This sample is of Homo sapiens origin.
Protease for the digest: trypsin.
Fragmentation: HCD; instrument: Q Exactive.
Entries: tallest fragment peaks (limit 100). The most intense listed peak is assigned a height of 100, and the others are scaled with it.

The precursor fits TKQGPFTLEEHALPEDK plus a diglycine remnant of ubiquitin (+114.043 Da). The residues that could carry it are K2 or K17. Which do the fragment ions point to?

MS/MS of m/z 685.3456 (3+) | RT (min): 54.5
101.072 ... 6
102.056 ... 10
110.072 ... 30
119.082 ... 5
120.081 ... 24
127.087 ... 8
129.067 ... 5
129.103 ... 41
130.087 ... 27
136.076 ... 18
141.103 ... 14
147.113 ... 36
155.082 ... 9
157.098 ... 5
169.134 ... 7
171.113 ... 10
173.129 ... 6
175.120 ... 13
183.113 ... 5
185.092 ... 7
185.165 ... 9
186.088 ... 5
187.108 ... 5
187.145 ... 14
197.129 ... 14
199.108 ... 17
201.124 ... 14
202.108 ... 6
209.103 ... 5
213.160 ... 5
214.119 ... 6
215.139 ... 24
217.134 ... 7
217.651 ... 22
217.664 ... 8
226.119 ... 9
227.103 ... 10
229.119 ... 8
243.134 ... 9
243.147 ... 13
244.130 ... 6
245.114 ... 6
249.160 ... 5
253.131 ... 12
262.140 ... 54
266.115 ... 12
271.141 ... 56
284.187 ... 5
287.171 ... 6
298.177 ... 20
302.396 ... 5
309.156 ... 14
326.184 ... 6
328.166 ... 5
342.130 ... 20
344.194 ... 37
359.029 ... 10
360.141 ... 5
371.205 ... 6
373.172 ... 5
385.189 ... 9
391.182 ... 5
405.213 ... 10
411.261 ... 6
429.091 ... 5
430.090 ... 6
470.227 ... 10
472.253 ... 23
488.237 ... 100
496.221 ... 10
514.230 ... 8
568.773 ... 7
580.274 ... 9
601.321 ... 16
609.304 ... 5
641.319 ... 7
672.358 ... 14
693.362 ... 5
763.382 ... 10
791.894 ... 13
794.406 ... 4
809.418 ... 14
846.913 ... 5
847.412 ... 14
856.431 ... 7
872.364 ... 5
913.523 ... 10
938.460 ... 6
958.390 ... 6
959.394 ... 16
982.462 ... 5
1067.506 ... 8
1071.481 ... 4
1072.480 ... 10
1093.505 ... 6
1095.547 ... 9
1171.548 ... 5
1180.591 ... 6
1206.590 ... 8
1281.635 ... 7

Modification at K2 explains y2 at 262.140, b2 at 344.194 and y4 at 488.237; modification at K17 does not. The site is K2, that is, TK[GG]QGPFTLEEHALPEDK.

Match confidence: secure
Fragment matches:
- Q immonium, 101.072
- E immonium, 102.056
- H immonium, 110.072
- F immonium, 120.081
- int GP-CO, 127.087
- y1-H2O, 129.103
- y1-NH3, 130.087
- y1, 147.113
- int GP, 155.082
- int QG, 186.088
- int TL-CO, 187.145
- int TL-H2O, 197.129
- int PE-CO, 199.108
- int HA, 209.103
- int TL, 215.139
- int PE, 227.103
- int LE, 243.134
- y2-H2O, 244.130
- y2-NH3, 245.114
- y2, 262.140
- b2-H2O, 326.184
- y6-NH3^2, 328.166
- int PED, 342.130
- b2, 344.194
- int K[GG]Q, 371.205
- y3-H2O, 373.172
- y3, 391.182
- y7^2, 405.213
- y4-H2O, 470.227
- b3, 472.253
- y4, 488.237
- y5, 601.321
- b5-NH3, 609.304
- y11^2, 641.319
- y6, 672.358
- y13^2, 763.382
- y14^2, 791.894
- y7, 809.418
- y15-H2O^2, 846.913
- y15-NH3^2, 847.412
- b7-H2O, 856.431
- y8, 938.460
- y9, 1067.506
- y10, 1180.591
- y11, 1281.635